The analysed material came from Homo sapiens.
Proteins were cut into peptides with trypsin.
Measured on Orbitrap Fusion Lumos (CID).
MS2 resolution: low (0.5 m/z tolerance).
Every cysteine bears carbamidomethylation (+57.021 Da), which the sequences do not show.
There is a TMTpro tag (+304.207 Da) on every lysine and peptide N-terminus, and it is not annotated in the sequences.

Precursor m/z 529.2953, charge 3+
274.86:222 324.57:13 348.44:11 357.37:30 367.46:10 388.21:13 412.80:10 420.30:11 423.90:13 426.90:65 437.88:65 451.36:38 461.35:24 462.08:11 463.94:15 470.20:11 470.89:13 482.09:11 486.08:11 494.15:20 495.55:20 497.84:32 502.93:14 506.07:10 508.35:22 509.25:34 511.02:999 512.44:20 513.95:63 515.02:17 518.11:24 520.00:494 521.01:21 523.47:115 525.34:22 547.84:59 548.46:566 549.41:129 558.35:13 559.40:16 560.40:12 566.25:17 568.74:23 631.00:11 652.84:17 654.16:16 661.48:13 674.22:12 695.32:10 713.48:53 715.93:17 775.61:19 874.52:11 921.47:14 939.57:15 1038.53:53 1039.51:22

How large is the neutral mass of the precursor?
Using (m/z − 1.00728) × 3, the mass is 1584.864 Da.

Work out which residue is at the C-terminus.
K = lysine.

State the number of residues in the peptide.
Residue count: 9.

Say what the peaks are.
- 451.36: y1 +K
- 548.46: y2 +P
- 274.86: y2++
- 426.90: b5++
- 1038.53: b7 +SV
- 520.00: b7++
- 461.35: b6-H2O++
- 511.02: b7-H2O++
- 523.47: prec-H2O+++
- 549.41: y2 isotope
- 1039.51: b7 isotope

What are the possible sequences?
GDM[+15.9949]DISVPK (prob. 0.95)

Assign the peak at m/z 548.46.
The m/z 548.46 peak is y2, meaning the last 2 residues (PK), charge 1+.

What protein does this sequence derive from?
Neuroblast differentiation-associated protein AHNAK (AHNAK, Q09666), residues 4535 to 4543.

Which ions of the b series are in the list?
b5 and b7.

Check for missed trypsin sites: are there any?
No missed cleavages.